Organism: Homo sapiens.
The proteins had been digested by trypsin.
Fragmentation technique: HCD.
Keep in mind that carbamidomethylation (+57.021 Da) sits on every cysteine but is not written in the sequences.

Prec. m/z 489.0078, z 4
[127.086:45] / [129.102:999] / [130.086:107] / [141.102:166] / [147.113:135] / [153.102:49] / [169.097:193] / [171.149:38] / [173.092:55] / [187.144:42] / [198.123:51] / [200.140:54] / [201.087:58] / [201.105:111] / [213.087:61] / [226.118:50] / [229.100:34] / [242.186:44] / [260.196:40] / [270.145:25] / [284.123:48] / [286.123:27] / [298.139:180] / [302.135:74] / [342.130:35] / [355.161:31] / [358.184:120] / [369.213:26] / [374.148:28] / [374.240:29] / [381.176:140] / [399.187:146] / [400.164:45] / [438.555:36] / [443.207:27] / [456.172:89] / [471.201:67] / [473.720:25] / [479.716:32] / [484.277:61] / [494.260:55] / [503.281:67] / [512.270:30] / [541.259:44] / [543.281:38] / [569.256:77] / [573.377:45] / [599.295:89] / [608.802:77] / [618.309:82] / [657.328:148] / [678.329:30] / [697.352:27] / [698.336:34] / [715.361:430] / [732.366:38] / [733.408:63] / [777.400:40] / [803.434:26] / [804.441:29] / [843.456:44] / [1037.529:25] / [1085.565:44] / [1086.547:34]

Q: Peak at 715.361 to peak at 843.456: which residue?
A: The interval measures 128.095 and matches lysine (K), residue mass 128.095.

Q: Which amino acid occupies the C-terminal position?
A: Lysine [K].

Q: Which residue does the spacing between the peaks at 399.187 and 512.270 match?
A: Spacing 113.083 -> leucine or isoleucine (L/I), residue mass 113.084.

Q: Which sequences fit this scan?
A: PAETLKPMGNAKPDENLK (near certain)

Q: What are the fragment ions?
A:
147.113: y1
260.196: y2
374.240: y3
503.281: y4
618.309: y5
715.361: y6
358.184: y6^2
843.456: y7
1085.565: y10
543.281: y10^2
608.802: y11^2
657.328: y12^2
438.555: y12^3
169.097: b2
298.139: b3
399.187: b4
512.270: b5
369.213: b7^2
129.102: y1-H2O
130.086: y1-NH3
242.186: y2-H2O
697.352: y6-H2O
698.336: y6-NH3
381.176: b4-H2O
494.260: b5-H2O
141.102: a2
270.145: a3
484.277: a5
173.092: AE-CO internal
200.140: AK internal
201.087: AE internal
201.105: PM-CO internal
213.087: PD internal
229.100: PM internal
284.123: AET-H2O internal
286.123: PMG internal
302.135: AET internal
342.130: PDE internal
374.148: MGNA internal
400.164: PMGN internal
456.172: PDEN internal
471.201: PMGNA internal
569.256: PDENL internal
599.295: PMGNAK internal

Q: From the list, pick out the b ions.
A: b2, b3, b4, b5 and b7.

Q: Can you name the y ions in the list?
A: y1, y2, y3, y4, y5, y6, y7, y10, y11 and y12.

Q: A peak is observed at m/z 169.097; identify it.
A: Assignment for m/z 169.097: b2, i.e. the first 2 residues (PA), charge 1+.